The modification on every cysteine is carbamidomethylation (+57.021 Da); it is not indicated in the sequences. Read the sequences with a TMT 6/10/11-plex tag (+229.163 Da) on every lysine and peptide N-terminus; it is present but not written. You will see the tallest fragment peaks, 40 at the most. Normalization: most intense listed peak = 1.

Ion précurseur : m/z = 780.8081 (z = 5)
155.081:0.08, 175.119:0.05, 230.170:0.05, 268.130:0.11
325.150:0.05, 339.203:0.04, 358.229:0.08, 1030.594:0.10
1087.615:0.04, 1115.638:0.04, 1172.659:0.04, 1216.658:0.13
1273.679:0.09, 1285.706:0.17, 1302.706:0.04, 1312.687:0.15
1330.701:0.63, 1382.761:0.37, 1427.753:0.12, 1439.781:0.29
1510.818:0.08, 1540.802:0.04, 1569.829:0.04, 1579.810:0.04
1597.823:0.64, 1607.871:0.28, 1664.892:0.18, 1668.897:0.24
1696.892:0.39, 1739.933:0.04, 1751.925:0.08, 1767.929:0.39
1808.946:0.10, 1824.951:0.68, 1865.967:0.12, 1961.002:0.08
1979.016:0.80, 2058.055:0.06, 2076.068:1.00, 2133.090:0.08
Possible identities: {"GAP[+15.9949]GEKGEGGP[+15.9949]P[+15.9949]GVAGPP[+15.9949]GGSGPAGPP[+15.9949]GP[+15.9949]QGVKGER": "moderate, 65%", "anything else": "very low, 35%"}
Observed mass: 3899.004 Da
Identified fragments:
ion	m/z
y1	175.12
y8	1115.64
y9	1172.66
y10	1285.71
y11	1382.76
y12	1439.78
y13	1510.82
y14	1607.87
y15	1664.89
y16	1751.93
y17	1808.95
y18	1865.97
y19	1979.02
y20	2076.07
y21	2133.09
b2	358.23
b11	1427.75
b12	1540.80
b13	1597.82
b14	1696.89
b15	1767.93
b16	1824.95
y19-H2O	1961.00
y20-H2O	2058.06
b13-H2O	1579.81
a13	1569.83
a14	1668.90
a15	1739.93
internal GP	155.08
internal GPP[+15.9949]	268.13
internal GPP[+15.9949]G	325.15
whole tag	230.17

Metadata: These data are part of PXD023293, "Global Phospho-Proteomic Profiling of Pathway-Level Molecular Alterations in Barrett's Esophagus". The sample was taken from Homo sapiens. The sample: material: esophageal biopsy; multiplexed: Barrett's esophagus, paired adjacent normal and non-Barrett's control biopsies. The digesting enzyme was trypsin. The mass spectrometer was Q Exactive HF-X. Charge deconvolution was applied to those fragments whose charge was readable.